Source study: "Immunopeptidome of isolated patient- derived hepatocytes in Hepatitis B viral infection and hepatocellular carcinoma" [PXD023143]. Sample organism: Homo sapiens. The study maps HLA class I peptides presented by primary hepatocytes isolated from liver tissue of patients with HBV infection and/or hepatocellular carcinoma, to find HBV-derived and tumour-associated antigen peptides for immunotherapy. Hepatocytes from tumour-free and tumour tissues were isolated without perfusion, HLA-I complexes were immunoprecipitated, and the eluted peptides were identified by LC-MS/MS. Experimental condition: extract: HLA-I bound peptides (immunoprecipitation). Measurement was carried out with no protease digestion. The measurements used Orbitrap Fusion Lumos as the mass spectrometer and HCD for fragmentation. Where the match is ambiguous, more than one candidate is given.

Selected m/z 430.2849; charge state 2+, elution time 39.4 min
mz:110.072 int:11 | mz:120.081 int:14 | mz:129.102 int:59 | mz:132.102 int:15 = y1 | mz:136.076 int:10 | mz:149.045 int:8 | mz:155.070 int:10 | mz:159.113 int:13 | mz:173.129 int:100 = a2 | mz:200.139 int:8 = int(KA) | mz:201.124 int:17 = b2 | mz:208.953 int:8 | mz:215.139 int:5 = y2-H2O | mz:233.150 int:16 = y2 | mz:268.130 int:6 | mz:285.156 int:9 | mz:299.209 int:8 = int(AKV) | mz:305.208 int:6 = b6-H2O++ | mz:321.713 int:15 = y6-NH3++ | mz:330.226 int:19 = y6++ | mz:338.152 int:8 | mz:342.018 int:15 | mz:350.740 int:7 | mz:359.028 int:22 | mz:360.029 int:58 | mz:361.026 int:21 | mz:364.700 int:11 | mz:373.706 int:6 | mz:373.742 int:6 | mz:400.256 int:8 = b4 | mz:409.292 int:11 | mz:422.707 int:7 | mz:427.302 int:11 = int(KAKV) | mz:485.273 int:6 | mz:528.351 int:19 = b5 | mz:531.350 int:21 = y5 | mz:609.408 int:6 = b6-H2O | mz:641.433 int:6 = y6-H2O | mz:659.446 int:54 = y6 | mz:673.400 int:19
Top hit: SIKAKVTL
Assignment confidence: firm
Lower-ranked matches: none
Modified residues: none
Molecular formula: C39H74N10O11
Monoisotopic mass: 858.5539 Da
Error: +1.6 ppm
Taxon: Homo sapiens
Neutral mass: 858.555 Da
Stretches of unproven order: S1-I2